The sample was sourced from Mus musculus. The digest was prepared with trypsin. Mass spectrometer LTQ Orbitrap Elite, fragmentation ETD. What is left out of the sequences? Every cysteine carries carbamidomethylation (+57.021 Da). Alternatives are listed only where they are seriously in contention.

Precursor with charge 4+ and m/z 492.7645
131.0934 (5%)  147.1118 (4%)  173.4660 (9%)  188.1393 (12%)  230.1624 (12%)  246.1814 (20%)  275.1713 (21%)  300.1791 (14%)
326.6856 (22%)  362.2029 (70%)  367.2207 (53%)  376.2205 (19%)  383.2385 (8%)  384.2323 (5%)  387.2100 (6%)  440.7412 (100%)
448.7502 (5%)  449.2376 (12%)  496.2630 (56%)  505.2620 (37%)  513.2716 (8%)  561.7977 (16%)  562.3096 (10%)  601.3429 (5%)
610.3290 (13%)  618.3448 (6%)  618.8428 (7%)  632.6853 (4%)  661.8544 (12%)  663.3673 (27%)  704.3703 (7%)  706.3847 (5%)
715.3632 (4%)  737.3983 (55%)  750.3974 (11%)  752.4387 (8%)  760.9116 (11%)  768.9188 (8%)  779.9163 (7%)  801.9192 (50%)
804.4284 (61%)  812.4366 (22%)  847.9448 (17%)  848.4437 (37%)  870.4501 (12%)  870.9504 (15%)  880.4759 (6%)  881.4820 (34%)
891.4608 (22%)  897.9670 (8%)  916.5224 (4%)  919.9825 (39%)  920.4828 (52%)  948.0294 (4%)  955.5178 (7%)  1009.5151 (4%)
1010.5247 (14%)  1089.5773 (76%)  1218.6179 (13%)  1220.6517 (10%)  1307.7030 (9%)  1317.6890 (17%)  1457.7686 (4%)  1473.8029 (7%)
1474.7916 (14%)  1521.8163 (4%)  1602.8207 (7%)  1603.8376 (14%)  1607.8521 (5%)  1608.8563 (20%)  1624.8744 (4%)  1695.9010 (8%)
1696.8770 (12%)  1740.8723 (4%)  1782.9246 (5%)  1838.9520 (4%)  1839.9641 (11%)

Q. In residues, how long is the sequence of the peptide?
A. 18 amino acid residues.

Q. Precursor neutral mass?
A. Subtract 1.00728 from the m/z and multiply the result by 4: 1967.029 Da.

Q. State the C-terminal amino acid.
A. The residue is lysine (K).

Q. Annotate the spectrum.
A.
131.0934	z1
147.1118	y1
188.1393	c2
230.1624	z2
246.1814	y2
275.1713	c3
326.6856	z5 2+
362.2029	c4
367.2207	z3
376.2205	z6 2+
383.2385	y3
440.7412	z7 2+
449.2376	c5
496.2630	z4
505.2620	z8 2+
610.3290	z10 2+
663.3673	c7
704.3703	z12 2+
737.3983	c14 2+
750.3974	c8
752.4387	z6+H
760.9116	z13 2+
801.9192	c15 2+
804.4284	z14 2+
847.9448	z15 2+
870.4501	c16 2+
870.9504	c16 2+ isotope
880.4759	z7
881.4820	z7+H
891.4608	z16 2+
919.9825	c17 2+
920.4828	c17 2+ isotope
1009.5151	z8
1010.5247	z8+H
1089.5773	c11
1218.6179	c12
1317.6890	c13
1521.8163	z13+H
1602.8207	c15
1603.8376	c15 isotope
1607.8521	z14
1608.8563	z14+H
1782.9246	z16+H
1838.9520	c17

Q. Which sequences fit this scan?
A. LGSSSLTSIPEEVREHVK (almost certain)

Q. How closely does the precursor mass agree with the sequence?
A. The m/z should be 492.7654 in theory, so the error is -1.8 ppm.

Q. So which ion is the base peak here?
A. The peak at m/z 440.7412 is the ion z7 2+, which here means the last 7 residues (EVREHVK), charge 2+.

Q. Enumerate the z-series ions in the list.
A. z1, z2, z3, z4, z5, z6, z7, z8, z10, z12, z13, z14, z15 and z16.

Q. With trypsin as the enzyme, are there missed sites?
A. The chain stayed uncut after R14, which makes 1.